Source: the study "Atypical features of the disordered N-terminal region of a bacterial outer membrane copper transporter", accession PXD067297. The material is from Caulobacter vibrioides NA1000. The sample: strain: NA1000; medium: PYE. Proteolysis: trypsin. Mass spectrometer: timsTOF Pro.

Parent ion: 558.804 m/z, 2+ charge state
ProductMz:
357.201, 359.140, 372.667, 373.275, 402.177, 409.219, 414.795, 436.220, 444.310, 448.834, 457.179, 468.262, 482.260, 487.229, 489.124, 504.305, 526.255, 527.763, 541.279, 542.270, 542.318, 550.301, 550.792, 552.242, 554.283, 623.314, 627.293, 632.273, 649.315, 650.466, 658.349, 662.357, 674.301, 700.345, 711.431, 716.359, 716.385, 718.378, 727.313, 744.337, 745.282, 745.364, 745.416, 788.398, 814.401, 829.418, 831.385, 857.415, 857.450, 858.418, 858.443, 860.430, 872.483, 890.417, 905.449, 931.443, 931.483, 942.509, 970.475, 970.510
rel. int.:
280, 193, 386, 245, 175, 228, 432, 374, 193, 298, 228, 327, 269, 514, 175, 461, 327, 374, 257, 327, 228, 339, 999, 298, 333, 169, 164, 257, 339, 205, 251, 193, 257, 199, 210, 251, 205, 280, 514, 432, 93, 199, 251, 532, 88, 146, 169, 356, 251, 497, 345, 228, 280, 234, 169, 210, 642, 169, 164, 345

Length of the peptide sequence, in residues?
The peptide is 10 residues long.

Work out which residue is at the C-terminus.
K (lysine).

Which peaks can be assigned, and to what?
373.275	y3 +LLK
444.310	y4 +A
745.416	y7 +DAD
931.483	y8 +W
487.229	b4
744.337	b7 +ADA
372.667	b7^2
857.415	b8 +L
970.510	b9 +L
542.318	y5-NH3
727.313	b7-NH3
829.418	a8
942.509	a9
550.301	prec-NH3^2

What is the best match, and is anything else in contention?
KGWDADALLK
Confidence: 99%

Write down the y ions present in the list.
y3, y4, y7 and y8.

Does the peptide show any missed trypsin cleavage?
The enzyme failed to cut after K1, giving a count of 1.

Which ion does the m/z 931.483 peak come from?
Peak m/z 931.483 -> y8: the last 8 residues (WDADALLK), charge 1+.

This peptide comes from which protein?
DUF1993 domain-containing protein (CCNA_03769, A0A0H3CD32), residues 34 to 43.